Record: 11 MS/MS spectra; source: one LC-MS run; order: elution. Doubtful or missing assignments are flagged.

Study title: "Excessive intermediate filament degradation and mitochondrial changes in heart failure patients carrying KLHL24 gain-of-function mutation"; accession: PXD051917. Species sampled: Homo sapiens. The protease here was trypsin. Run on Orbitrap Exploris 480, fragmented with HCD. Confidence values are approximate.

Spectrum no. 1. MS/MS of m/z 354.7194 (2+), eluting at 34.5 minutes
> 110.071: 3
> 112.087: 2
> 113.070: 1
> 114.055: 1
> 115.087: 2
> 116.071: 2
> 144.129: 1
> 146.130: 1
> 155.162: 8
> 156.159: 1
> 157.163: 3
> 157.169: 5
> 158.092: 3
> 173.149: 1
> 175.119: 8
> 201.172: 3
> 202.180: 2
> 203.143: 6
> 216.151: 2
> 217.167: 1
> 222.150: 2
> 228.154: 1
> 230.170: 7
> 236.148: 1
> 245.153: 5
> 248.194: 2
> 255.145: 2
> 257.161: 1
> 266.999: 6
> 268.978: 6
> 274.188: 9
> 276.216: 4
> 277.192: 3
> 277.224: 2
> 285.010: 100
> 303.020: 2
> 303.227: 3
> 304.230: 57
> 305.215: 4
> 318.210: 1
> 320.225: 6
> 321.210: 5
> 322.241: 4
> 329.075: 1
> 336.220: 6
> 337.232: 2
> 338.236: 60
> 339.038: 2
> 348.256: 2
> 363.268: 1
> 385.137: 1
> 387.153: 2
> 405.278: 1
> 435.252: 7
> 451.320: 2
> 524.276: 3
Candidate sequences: unassigned

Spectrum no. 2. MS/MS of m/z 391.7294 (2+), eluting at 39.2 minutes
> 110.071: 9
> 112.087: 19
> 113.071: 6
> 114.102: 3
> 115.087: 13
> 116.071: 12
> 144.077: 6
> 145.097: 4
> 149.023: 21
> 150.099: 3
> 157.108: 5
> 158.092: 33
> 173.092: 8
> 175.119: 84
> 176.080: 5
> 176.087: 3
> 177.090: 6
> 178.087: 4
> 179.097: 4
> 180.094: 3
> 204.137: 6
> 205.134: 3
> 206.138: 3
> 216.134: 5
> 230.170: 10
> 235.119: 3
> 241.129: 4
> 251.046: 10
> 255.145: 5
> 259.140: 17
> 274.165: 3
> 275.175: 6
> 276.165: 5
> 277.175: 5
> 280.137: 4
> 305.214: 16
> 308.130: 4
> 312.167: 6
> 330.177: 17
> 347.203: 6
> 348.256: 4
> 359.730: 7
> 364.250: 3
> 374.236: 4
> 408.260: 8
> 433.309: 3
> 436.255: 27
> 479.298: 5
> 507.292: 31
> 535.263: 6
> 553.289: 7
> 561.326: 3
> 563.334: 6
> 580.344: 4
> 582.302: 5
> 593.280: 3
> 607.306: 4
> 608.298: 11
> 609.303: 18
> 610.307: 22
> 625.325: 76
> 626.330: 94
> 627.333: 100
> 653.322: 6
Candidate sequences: unidentified

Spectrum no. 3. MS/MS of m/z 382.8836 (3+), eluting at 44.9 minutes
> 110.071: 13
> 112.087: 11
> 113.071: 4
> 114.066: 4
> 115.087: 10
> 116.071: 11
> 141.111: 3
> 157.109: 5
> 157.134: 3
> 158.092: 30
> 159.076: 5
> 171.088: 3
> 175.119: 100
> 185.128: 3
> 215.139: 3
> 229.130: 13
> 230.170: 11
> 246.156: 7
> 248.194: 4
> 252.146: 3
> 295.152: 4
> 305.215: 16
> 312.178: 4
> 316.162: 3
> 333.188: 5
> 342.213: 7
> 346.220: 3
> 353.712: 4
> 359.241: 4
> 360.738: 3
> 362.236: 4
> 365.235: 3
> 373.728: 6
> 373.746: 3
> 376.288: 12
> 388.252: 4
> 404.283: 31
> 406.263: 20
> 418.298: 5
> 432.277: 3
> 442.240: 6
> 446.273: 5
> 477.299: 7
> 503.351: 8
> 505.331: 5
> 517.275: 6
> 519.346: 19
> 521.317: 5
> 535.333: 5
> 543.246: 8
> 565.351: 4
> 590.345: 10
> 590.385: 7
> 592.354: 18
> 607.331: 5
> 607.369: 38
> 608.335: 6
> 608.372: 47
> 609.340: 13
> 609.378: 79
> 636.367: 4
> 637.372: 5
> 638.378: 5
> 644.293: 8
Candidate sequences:
#1 [TMTpro]-VVTC[Carbamidomethyl]AHR (likely)
Fragment annotation:
110.071: immonium H
112.087: immonium R-NH3
157.109: y1-H2O
158.092: y1-NH3
175.119: y1
295.152: y2-NH3
305.215: tag ion
312.178: y2
376.288: a1
404.283: b1
503.351: b2
543.246: y4
644.293: y5

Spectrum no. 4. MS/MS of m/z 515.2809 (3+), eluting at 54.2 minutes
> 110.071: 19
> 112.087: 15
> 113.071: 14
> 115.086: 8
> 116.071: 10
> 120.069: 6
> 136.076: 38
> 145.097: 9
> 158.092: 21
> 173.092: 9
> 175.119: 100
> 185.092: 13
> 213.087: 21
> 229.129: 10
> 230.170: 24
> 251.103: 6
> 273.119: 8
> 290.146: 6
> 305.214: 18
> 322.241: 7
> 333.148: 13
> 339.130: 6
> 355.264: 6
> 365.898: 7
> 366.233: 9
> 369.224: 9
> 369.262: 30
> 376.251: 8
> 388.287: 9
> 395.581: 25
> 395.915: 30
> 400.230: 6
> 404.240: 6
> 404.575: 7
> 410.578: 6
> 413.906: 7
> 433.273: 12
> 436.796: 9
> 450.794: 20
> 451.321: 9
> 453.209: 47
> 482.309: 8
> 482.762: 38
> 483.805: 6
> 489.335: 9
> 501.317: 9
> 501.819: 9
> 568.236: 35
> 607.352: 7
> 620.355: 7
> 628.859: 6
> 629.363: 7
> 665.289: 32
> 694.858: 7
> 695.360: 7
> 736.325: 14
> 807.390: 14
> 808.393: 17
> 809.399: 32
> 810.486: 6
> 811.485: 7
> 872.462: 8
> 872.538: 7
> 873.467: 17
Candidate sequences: not identified

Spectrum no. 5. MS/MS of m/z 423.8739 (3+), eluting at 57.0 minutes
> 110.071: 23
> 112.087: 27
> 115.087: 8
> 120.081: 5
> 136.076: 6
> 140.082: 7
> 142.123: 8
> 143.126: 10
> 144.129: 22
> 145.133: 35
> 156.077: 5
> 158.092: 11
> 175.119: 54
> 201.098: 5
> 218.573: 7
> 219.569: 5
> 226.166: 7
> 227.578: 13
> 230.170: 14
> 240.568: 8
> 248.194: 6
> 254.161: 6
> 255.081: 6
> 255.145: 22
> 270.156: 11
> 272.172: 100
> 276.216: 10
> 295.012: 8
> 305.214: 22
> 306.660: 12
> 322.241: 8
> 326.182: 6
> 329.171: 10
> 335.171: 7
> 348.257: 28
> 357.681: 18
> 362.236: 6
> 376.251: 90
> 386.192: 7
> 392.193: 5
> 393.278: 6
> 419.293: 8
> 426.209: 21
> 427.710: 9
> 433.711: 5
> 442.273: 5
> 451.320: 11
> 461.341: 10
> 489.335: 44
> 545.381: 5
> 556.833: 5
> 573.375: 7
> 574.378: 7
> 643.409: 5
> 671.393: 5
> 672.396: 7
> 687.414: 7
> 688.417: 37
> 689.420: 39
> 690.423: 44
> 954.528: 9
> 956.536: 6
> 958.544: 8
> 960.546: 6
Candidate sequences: unknown

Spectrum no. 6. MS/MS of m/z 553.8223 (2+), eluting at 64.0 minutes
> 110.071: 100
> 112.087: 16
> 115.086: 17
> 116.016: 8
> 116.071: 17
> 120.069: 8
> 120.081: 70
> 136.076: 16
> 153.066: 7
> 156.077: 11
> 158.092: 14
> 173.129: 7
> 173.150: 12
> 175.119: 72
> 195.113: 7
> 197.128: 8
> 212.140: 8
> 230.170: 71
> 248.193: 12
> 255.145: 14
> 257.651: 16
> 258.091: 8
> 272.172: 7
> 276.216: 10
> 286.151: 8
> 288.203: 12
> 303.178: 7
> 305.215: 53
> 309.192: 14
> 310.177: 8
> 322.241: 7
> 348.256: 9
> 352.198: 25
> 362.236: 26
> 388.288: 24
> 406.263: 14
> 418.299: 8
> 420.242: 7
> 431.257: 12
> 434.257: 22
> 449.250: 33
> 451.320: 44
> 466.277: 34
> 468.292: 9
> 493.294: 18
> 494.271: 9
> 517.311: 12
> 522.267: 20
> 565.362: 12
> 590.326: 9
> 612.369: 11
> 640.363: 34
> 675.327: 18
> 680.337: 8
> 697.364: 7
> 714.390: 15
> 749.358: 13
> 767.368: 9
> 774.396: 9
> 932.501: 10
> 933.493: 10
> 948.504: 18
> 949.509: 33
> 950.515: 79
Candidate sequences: no reliable match

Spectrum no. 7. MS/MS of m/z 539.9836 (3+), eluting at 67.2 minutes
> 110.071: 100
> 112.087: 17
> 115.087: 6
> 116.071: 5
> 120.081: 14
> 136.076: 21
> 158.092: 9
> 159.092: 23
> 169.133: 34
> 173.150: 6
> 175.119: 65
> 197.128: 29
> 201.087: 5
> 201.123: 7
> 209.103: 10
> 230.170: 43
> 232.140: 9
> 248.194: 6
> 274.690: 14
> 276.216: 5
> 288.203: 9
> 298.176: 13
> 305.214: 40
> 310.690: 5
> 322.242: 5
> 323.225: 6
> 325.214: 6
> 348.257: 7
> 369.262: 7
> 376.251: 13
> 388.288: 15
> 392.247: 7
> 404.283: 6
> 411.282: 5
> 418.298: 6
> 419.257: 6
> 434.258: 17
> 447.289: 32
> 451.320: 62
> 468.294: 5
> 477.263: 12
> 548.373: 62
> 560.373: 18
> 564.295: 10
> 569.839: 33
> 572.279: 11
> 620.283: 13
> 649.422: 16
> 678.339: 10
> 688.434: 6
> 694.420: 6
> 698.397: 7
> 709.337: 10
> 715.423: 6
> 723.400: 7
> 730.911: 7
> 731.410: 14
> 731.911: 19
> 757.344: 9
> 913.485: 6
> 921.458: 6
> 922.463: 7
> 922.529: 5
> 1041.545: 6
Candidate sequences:
#1 [TMTpro]-AALQSQAEALRR (probable)
Molecular formula: C62[13C]7H121N21[15N]2O21
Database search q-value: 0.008
Fragment annotation:
112.087: immonium R-NH3
158.092: y1-NH3
175.119: y1
305.214: tag ion
348.257: a1
376.251: b1
447.289: b2
560.373: b3
688.434: b4
698.397: y6-NH3
715.423: y6
913.485: y8-NH3
1041.545: y9-NH3

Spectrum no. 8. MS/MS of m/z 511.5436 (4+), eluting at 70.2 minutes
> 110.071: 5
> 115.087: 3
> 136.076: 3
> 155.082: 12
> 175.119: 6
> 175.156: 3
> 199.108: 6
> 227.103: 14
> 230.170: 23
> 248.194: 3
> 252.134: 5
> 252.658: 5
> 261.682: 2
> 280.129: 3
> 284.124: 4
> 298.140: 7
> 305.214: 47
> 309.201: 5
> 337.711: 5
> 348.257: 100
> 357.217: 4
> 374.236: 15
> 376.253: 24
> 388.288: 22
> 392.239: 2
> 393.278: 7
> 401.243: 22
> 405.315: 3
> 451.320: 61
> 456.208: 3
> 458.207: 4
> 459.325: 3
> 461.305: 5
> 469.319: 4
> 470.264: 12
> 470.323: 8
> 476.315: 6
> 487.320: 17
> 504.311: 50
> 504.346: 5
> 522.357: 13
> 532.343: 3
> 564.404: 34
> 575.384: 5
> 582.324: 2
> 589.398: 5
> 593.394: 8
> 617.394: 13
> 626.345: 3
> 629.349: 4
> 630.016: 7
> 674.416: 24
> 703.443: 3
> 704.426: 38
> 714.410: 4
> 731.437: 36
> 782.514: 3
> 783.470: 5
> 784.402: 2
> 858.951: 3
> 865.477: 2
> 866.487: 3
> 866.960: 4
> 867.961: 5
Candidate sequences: none found

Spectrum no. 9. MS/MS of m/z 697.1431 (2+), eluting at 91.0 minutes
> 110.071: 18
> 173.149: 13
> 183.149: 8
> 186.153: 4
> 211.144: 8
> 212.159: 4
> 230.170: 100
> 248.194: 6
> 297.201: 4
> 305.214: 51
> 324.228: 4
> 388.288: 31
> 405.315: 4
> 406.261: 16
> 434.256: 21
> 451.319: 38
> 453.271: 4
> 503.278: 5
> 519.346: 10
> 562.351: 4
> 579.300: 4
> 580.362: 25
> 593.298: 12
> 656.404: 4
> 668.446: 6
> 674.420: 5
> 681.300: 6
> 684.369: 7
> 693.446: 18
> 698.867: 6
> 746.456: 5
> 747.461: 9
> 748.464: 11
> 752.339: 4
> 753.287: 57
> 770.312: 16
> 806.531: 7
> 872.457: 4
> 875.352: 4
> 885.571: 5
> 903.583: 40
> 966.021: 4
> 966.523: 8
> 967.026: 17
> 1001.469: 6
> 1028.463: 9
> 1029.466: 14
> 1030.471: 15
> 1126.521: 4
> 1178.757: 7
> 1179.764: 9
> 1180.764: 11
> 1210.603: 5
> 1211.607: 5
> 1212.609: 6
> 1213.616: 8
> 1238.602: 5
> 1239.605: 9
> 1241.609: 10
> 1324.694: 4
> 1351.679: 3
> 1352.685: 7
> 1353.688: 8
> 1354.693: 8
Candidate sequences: not identified

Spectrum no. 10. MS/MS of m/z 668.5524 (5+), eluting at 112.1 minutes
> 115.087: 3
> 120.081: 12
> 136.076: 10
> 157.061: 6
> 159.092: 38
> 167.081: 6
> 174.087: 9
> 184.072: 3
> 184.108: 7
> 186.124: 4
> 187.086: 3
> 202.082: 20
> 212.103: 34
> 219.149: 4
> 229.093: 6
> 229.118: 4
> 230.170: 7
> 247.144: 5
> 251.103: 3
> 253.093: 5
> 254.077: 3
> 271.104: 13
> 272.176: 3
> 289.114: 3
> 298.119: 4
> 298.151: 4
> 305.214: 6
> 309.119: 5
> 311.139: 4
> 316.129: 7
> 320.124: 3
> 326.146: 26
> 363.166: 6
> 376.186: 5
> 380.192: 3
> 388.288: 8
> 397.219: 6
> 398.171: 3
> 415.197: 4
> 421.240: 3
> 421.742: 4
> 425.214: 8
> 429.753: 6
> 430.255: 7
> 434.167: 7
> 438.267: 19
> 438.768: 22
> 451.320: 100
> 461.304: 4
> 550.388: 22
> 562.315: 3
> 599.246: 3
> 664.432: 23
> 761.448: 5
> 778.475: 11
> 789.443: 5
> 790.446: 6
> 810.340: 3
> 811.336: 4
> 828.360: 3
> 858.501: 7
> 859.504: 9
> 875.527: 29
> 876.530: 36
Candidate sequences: no reliable match

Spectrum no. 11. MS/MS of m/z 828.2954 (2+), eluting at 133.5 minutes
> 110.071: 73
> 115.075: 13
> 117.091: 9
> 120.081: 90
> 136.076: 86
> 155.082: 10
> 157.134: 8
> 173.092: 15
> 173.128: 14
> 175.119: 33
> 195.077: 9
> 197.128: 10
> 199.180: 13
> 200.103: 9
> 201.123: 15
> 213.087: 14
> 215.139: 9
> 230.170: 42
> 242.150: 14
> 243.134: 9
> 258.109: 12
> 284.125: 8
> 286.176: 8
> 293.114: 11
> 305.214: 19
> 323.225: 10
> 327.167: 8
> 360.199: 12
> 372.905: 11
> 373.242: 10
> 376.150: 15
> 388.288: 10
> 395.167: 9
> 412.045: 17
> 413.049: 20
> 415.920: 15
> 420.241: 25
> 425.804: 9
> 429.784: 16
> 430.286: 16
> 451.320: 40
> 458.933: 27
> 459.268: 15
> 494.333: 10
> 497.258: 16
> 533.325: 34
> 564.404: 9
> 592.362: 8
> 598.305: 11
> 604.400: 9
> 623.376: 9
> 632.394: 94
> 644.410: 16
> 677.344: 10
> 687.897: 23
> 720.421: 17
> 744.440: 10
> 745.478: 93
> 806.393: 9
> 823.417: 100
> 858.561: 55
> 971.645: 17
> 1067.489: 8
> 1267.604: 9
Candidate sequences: unknown
Some peaks fit a peptide that may have been co-isolated: [TMTpro]-DLVILLYETALLSSGFSLEDPQTHANR (4+, m/z 827.44): y1 175.119, y3 360.199, y4 497.258, b2 533.325, y5 598.305, b3 632.394, b4 745.478, y7 823.417, b5 858.561, b6 971.645, y9 1067.489, y11 1267.604